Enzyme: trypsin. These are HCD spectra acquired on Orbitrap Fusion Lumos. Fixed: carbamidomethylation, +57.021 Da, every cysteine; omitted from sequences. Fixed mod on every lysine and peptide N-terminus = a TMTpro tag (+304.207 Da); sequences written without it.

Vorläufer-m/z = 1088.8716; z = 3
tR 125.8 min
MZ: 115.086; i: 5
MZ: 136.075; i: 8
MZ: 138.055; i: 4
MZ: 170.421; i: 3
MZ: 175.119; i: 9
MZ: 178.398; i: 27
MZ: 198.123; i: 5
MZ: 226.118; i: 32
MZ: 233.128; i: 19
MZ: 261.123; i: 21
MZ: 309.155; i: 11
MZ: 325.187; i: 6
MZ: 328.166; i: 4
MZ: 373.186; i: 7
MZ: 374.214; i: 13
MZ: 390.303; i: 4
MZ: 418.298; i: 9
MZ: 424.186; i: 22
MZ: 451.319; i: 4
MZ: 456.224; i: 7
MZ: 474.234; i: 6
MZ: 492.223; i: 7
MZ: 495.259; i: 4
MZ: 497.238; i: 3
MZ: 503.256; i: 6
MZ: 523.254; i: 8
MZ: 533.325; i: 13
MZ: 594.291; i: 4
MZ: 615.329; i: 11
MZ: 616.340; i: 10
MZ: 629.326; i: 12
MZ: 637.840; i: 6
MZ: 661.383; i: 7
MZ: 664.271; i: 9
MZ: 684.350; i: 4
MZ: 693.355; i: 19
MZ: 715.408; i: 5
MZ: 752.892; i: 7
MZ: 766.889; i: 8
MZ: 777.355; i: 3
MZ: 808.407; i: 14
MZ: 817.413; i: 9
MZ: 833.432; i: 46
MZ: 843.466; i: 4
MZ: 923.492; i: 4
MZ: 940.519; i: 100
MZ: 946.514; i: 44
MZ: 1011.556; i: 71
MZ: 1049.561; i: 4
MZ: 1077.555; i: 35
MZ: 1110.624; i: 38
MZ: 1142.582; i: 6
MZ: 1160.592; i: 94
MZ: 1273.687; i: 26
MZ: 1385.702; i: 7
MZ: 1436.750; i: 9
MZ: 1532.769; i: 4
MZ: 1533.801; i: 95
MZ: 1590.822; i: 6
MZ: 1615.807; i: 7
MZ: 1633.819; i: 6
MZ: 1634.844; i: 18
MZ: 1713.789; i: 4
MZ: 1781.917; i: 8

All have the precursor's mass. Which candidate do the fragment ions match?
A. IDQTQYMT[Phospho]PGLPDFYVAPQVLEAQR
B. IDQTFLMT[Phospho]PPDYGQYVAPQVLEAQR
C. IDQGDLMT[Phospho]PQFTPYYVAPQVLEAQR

Answer: C
Matched b and y ions: 13 for A, 13 for B and 20 for C.

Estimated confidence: very strong, 99%
Labelled peaks: Imm-Y at 136.075, y1 at 175.119, internal PQ-28 at 198.123, internal PQ at 226.118, internal PY-28 at 233.128, internal PY at 261.123, internal PQV at 325.187, internal PQF at 373.186, y3 at 374.214, a1 at 390.303, b1 at 418.298, internal PYY at 424.186, internal PQFT at 474.234, internal YYVA at 497.238, y4 at 503.256, internal PYYV at 523.254, b2 at 533.325, internal PYYVA at 594.291, y5 at 616.340, b3 at 661.383, y6 at 715.408, b5 at 833.432, y7 at 843.466, y8-17 at 923.492, y8 at 940.519, b6 at 946.514, y9 at 1011.556, a7 at 1049.561, b7 at 1077.555, y10 at 1110.624, b8-98 at 1160.592, y11 at 1273.687, b10-98 at 1385.702, y12 at 1436.750, b11-98 at 1532.769, y13 at 1533.801, b12-98 at 1633.819, y14 at 1634.844, b12-18 at 1713.789, y15 at 1781.917